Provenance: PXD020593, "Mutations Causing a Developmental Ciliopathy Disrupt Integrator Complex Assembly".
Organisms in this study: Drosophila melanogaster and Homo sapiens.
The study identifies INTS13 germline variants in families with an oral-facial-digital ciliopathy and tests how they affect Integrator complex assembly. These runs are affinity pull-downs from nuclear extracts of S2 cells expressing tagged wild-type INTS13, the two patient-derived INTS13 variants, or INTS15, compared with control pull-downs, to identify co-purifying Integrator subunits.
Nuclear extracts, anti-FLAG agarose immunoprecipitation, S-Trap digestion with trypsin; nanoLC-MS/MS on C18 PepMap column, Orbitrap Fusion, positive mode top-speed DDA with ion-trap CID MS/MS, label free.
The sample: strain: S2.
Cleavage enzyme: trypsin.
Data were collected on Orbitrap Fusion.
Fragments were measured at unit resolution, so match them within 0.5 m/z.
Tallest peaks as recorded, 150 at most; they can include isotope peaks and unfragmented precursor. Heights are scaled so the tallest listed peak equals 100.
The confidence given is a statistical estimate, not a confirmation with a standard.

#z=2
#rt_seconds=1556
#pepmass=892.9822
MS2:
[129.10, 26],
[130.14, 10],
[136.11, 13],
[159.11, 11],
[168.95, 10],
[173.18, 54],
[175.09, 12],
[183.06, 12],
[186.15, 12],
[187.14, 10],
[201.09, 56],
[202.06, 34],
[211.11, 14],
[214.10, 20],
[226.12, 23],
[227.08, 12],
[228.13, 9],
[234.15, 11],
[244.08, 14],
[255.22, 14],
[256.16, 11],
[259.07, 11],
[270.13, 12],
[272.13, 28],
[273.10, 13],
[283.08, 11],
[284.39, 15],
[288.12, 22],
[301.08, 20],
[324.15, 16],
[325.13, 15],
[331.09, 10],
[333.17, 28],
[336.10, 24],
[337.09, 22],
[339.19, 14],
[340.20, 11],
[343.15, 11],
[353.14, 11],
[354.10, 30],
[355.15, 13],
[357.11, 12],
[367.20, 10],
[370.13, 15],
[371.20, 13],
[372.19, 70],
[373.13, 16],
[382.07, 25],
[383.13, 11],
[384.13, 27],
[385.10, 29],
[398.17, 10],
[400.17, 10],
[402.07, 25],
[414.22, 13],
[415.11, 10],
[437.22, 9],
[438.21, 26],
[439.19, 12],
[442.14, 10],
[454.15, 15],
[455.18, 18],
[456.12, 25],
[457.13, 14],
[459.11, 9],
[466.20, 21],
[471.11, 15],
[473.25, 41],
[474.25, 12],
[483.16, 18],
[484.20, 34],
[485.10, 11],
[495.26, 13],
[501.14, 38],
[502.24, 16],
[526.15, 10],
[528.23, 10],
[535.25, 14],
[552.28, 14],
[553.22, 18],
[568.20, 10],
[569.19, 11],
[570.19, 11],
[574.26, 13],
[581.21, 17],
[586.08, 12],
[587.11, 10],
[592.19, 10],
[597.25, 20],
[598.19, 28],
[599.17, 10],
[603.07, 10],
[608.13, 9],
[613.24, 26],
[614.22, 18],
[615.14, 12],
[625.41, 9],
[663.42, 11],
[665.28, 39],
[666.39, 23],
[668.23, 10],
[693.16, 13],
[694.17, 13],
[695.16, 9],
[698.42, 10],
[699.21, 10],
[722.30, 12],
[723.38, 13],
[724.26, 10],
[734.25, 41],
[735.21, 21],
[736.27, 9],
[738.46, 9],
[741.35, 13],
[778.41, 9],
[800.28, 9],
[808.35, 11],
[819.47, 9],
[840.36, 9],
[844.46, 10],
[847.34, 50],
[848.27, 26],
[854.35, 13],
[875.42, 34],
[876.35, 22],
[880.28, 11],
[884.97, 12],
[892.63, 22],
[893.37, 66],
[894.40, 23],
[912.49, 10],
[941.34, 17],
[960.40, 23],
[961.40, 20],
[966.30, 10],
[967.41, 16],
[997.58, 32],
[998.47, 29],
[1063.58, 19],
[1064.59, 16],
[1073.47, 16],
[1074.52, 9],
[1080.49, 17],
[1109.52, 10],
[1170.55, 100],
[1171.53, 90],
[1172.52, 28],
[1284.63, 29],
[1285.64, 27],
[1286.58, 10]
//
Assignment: SLSNVNPLLLC(+57.02)TTPQK (0.98)
Chemical formula: C77H133N21O25S | Calculated monoisotopic mass: 1783.9502 Da | Precursor mass error: -0.2 ppm | Share of listed intensity explained: 38% | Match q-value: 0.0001 | Protein's organism: Drosophila melanogaster | Order not shown by the fragments: S1-L2, P14-K16
Ion assignments: 372.19 = y3 +PQK, 473.25 = y4 +T, 574.26 = y5 +T, 734.25 = y6 +C(+57.02), 847.34 = y7 +L, 960.40 = y8 +L, 1073.47 = y9 +L, 1170.55 = y10 +P, 1284.63 = y11 +N, 201.09 = b2 +SL, 288.12 = b3 +S, 402.07 = b4 +N, 501.14 = b5 +V, 354.10 = y3-18, 455.18 = y4-18, 456.12 = y4-17, 183.06 = b2-18, 270.13 = b3-18, 384.13 = b4-18, 385.10 = b4-17, 483.16 = b5-18, 484.20 = b5-17, 597.25 = b6-18, 598.19 = b6-17, 808.35 = b8-17, 173.18 = a2, 373.13 = y3 iso1, 474.25 = y4 iso1, 485.10 = b5-17 iso1, 502.24 = b5 iso1, 599.17 = b6-17 iso1, 735.21 = y6 iso1, 848.27 = y7 iso1, 1074.52 = y9 iso1, 1171.53 = y10 iso1, 1285.64 = y11 iso1